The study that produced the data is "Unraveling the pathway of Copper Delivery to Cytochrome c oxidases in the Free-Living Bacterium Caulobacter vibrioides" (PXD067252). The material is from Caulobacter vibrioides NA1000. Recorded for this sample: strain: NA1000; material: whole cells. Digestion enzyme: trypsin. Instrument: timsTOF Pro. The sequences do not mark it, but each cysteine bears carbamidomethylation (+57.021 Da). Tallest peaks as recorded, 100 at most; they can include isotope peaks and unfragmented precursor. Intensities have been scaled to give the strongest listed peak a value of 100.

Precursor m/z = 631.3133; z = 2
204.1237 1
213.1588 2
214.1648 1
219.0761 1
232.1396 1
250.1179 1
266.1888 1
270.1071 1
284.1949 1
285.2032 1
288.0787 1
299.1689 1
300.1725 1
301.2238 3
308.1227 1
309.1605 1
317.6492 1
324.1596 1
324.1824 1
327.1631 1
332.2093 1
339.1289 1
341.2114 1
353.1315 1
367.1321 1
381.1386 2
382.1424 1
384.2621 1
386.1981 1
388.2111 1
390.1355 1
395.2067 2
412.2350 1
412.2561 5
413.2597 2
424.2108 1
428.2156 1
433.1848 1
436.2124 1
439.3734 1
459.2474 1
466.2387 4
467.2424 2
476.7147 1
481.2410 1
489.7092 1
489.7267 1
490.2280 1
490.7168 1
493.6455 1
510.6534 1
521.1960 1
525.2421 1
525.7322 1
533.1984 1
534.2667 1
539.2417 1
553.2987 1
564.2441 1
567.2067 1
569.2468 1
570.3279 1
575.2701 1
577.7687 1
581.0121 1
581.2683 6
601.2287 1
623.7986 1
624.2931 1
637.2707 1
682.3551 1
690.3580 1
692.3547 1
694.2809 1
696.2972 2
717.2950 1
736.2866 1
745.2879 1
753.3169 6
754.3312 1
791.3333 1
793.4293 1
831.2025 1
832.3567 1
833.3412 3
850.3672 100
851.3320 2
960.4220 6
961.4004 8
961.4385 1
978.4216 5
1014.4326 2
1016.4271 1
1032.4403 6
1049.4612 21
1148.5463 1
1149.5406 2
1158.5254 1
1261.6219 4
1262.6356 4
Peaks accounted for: {"232.1396": "y2 +GR", "395.2067": "y3 +Y", "466.2387": "y4 +A", "581.2683": "y5 +D", "696.2972": "y6 +D", "753.3169": "y7 +G", "850.3672": "y8 +P", "978.4216": "y9 +Q", "489.7092": "y9++", "1049.4612": "y10 +A", "525.2421": "y10++", "1148.5463": "y11 +V", "213.1588": "b2 +IV", "284.1949": "b3 +A", "412.2561": "b4 +Q", "564.2441": "y5-NH3", "736.2866": "y7-NH3", "832.3567": "y8-H2O", "833.3412": "y8-NH3", "960.4220": "y9-H2O", "961.4004": "y9-NH3", "1032.4403": "y10-NH3", "266.1888": "b3-H2O", "384.2621": "a4", "1261.6219": "precursor", "270.1071": "int. PGD", "299.1689": "int. VAQ", "413.2597": "b4 13C", "467.2424": "y4 13C", "1149.5406": "y11 13C", "1262.6356": "precursor 13C"}
Match: IVAQPGDDAYGR
Certainty: 0.99
Competing matches: n/a
PTMs: none | Molecular formula: C54H84N16O19 | Error: +1.7 ppm | Cleavages seen: 10 of 11 | Protein match: Ribosomal RNA small subunit methyltransferase A (rsmA, Q9A7N5) | Protein positions: 137-148 | Order taken from the database: G11-R12